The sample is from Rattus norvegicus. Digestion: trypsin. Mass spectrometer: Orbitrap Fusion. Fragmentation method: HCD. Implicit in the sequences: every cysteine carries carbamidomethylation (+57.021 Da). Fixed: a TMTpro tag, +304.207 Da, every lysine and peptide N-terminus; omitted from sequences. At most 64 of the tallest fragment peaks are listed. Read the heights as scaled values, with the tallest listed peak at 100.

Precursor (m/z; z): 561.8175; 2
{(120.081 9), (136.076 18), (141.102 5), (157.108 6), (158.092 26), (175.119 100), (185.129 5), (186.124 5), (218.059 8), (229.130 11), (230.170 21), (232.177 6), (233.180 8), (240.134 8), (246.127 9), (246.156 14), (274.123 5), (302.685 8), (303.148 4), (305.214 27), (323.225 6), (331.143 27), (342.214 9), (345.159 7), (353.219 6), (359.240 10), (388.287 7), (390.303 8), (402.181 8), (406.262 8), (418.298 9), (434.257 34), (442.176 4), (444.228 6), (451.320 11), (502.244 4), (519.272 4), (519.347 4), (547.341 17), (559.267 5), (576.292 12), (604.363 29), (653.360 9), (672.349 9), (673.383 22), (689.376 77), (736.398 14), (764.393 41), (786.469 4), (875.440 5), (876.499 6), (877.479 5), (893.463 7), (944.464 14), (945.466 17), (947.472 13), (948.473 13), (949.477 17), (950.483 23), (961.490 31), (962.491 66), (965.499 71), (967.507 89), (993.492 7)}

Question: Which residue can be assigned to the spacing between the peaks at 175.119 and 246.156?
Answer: gap=71.037; residue=alanine (A); residue mass=71.037

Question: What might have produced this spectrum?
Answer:
- ELGCLAR, 0.99

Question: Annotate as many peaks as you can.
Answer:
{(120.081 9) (n/a), (136.076 18) (n/a), (141.102 5) (n/a), (157.108 6) (y(1)-H2O), (158.092 26) (y(1)-NH3), (175.119 100) (y(1)), (185.129 5) (n/a), (186.124 5) (n/a), (218.059 8) (n/a), (229.130 11) (y(2)-NH3), (230.170 21) (n/a), (232.177 6) (n/a), (233.180 8) (n/a), (240.134 8) (n/a), (246.127 9) (n/a), (246.156 14) (y(2)), (274.123 5) (n/a), (302.685 8) (n/a), (303.148 4) (n/a), (305.214 27) (tag ion), (323.225 6) (n/a), (331.143 27) (internal LGC), (342.214 9) (y(3)-NH3), (345.159 7) (internal CLA), (353.219 6) (n/a), (359.240 10) (y(3)), (388.287 7) (n/a), (390.303 8) (n/a), (402.181 8) (internal GCLA), (406.262 8) (a(1)), (418.298 9) (n/a), (434.257 34) (b(1)), (442.176 4) (n/a), (444.228 6) (internal LGCL), (451.320 11) (n/a), (502.244 4) (y(4)-NH3), (519.272 4) (y(4)), (519.347 4) (a(2)), (547.341 17) (b(2)), (559.267 5) (y(5)-NH3), (576.292 12) (y(5)), (604.363 29) (b(3)), (653.360 9) (n/a), (672.349 9) (y(6)-NH3), (673.383 22) (n/a), (689.376 77) (y(6)), (736.398 14) (a(4)), (764.393 41) (b(4)), (786.469 4) (n/a), (875.440 5) (n/a), (876.499 6) (n/a), (877.479 5) (b(5)), (893.463 7) (n/a), (944.464 14) (n/a), (945.466 17) (n/a), (947.472 13) (n/a), (948.473 13) (n/a), (949.477 17) (n/a), (950.483 23) (n/a), (961.490 31) (n/a), (962.491 66) (n/a), (965.499 71) (n/a), (967.507 89) (n/a), (993.492 7) (n/a)}

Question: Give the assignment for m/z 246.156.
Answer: The peak at m/z 246.156 is the ion y(2), which here means the last 2 residues (AR), charge 1+.

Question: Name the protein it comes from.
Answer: Sorting and assembly machinery component 50 homolog (Samm50, Q6AXV4), residues 234 to 240.

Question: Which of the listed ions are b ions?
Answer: b1, b2, b3, b4 and b5.